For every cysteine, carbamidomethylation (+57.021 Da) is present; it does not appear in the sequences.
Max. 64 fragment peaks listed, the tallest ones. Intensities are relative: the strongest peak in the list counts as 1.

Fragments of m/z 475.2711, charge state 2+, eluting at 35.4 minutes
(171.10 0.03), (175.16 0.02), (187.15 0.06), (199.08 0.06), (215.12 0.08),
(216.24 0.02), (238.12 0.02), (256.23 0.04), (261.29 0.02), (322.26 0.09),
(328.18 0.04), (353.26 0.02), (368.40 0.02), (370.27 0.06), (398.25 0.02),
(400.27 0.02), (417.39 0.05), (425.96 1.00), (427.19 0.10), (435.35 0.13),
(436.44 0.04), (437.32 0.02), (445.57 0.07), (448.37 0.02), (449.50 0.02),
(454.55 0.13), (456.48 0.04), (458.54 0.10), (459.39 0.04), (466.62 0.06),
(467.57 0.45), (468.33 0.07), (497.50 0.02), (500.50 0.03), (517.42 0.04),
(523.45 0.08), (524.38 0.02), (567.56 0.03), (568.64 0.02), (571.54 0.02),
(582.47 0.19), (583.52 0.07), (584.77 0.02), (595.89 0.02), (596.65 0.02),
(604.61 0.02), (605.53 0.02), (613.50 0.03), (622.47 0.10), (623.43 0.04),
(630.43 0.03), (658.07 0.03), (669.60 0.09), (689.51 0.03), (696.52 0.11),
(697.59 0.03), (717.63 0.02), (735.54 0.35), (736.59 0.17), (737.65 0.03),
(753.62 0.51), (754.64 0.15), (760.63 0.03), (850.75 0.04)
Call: not identified
Neutral mass: 948.528 Da

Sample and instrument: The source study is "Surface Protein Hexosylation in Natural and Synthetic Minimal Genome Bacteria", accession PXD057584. The study covers Mycoplasmoides genitalium G37 and Mycoplasma mycoides subsp. capri str. GM12. Sample details: strain: JCVI-Syn3A; material: membrane-enriched cell fraction; genotype: synthetic minimal genome; medium: SP4 medium with 3 mg/mL maltose; time: stationary phase; extract: trypsin/Lys-C digest, C18 cleanup. Protease for the digest: trypsin. Acquisition instrument: LTQ Orbitrap Velos Pro. Expect fragment mass errors of up to 0.5 m/z.